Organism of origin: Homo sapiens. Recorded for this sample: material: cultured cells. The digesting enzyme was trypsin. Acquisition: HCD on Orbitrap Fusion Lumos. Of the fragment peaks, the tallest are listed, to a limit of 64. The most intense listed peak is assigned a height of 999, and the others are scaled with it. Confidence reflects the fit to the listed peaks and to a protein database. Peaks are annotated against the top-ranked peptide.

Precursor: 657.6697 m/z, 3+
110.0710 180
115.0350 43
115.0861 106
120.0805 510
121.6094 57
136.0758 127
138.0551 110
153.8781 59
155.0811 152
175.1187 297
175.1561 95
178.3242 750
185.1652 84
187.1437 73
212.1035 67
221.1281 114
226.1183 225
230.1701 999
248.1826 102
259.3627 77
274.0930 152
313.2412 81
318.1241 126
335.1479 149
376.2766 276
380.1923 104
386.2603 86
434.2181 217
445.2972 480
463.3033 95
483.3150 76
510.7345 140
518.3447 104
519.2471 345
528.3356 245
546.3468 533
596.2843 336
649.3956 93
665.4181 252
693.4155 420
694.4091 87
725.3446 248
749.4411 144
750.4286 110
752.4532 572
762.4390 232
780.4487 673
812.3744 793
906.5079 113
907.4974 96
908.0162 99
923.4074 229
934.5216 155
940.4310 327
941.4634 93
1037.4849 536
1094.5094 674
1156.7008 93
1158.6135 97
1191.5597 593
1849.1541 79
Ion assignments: {"120.0805": "imm(F)", "136.0758": "imm(Y)", "155.0811": "int. PG", "175.1187": "y1", "226.1183": "int. PQ", "230.1701": "whole tag", "318.1241": "y2-NH3", "335.1479": "y2", "380.1923": "int. PGPQ", "434.2181": "y3", "445.2972": "b2", "510.7345": "y8-NH3++", "519.2471": "y8++", "528.3356": "b3-H2O", "546.3468": "b3", "596.2843": "y10++", "665.4181": "a4", "693.4155": "b4", "725.3446": "y5", "752.4532": "a5", "762.4390": "b5-H2O", "780.4487": "b5", "812.3744": "y6", "923.4074": "y7-NH3", "934.5216": "b7", "940.4310": "y7", "1037.4849": "y8", "1094.5094": "y9", "1191.5597": "y10"}
Best candidate: SK(+229.16)TFSPGPQSQYVC(+57.02)R
Posterior probability: 0.99
Mods: a TMT 6/10/11-plex tag on K2 and carbamidomethylation on C14
Chemical formula: C83[13C]4H136N23[15N]O26S
Calculated mass: 1969.9883 Da
Explained intensity: 73%
Residues the ladder does not order: S1-K2, Q11-Y12